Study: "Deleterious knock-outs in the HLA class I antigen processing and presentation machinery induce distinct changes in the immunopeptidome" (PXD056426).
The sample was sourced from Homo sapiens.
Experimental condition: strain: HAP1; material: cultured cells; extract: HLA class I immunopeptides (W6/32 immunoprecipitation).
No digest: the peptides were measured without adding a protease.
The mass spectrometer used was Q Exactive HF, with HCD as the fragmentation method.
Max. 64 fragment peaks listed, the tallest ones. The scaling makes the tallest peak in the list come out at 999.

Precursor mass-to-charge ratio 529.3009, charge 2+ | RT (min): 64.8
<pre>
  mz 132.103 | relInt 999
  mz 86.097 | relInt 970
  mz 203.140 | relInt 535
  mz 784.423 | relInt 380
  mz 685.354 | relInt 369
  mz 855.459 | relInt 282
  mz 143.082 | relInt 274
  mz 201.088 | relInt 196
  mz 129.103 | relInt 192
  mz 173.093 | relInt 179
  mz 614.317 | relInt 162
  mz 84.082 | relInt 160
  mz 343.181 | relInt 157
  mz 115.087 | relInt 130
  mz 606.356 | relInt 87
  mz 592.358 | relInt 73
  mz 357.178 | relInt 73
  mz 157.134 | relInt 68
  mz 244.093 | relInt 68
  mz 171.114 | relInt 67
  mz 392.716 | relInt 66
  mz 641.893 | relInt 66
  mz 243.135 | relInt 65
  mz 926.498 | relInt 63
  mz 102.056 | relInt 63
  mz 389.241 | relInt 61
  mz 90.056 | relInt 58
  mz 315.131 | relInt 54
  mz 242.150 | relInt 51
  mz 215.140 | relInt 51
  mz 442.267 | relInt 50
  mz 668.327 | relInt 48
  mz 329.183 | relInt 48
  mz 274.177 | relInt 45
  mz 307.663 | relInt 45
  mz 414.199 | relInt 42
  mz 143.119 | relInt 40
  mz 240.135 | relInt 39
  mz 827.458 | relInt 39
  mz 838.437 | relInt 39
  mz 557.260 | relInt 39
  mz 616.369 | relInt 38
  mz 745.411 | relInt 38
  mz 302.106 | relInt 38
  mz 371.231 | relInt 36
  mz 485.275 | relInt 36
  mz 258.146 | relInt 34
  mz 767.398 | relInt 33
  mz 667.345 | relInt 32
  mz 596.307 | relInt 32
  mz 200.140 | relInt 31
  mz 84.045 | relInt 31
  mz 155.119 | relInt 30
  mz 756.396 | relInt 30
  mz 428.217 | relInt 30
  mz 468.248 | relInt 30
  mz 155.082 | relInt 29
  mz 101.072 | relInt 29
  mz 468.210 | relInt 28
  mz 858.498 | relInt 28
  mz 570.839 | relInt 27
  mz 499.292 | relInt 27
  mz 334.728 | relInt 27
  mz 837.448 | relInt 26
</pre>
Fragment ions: 132.103: y1; 86.097: immonium L/I; 203.140: y2; 784.423: b7; 685.354: b6; 855.459: b8; 143.082: int(AA); 201.088: int(EA); 173.093: int(EA-CO); 614.317: b5; 84.082: immonium K-NH3; 343.181: b6++; 115.087: int(AA-CO); 357.178: int(ELN); 244.093: int(NE); 171.114: int(AV); 392.716: b7++; 243.135: int(EL); 926.498: b9; 102.056: immonium E; 315.131: int(NEA); 242.150: int(AVA); 215.140: int(EL-CO); 668.327: b6-NH3; 274.177: y3; 307.663: b5++; 414.199: int(NEAV); 143.119: int(AV-CO); 240.135: b2-H2O; 838.437: b8-NH3; 371.231: b3; 485.275: b4; 258.146: b2; 767.398: b7-NH3; 667.345: b6-H2O; 596.307: b5-H2O; 84.045: immonium E-H2O; 428.217: int(LNEA); 468.248: b4-NH3; 837.448: b8-H2O
First choice: KELNEAVAAL (99%)
Elemental formula: C46H80N12O16
Source protein: Centromere protein F (CENPF, P49454)
Order taken from the database: K1-E2